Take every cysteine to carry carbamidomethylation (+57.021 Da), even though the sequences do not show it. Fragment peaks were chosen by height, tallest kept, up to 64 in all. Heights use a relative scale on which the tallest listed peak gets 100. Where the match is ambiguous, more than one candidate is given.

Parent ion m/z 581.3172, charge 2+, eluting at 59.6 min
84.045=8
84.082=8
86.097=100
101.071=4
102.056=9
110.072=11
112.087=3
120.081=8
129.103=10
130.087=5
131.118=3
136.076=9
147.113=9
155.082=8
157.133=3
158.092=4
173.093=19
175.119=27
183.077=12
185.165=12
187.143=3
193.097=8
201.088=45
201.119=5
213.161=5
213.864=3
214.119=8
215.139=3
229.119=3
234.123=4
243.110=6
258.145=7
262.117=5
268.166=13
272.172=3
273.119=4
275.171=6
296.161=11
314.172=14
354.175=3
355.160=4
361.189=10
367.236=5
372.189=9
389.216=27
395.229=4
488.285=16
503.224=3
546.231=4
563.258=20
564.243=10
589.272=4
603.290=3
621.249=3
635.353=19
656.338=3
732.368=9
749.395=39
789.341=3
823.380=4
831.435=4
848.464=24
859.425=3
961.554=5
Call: EAIVNFVNQK, probability 0.99
Bonds covered: 8 of 9
Protein: Gamma-parvin (PARVG, Q9HBI0)
Taxon: Homo sapiens
Marked peaks: 84.045 -> E-H2O immonium; 84.082 -> K-NH3 immonium; 86.097 -> L/I immonium; 101.071 -> Q immonium; 102.056 -> a1; 120.081 -> F immonium; 129.103 -> y1-H2O; 130.087 -> y1-NH3; 147.113 -> y1; 173.093 -> a2; 183.077 -> b2-H2O; 185.165 -> int IV-CO; 201.088 -> b2; 213.161 -> int IV; 214.119 -> int VN; 234.123 -> int NF-CO; 243.110 -> int NQ; 258.145 -> y2-NH3; 262.117 -> int NF; 275.171 -> y2; 296.161 -> b3-H2O; 314.172 -> b3; 361.189 -> int VNF; 372.189 -> y3-NH3; 389.216 -> y3; 395.229 -> b4-H2O; 488.285 -> y4; 635.353 -> y5; 656.338 -> b6-H2O; 732.368 -> y6-NH3; 749.395 -> y6; 831.435 -> y7-NH3; 848.464 -> y7; 961.554 -> y8

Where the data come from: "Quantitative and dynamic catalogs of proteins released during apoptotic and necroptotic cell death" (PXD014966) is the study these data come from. The sample under study is from Homo sapiens. Experimental condition: time: 7 h; method: label-free. Peptides were produced with trypsin as the protease. MS/MS fragmentation: HCD.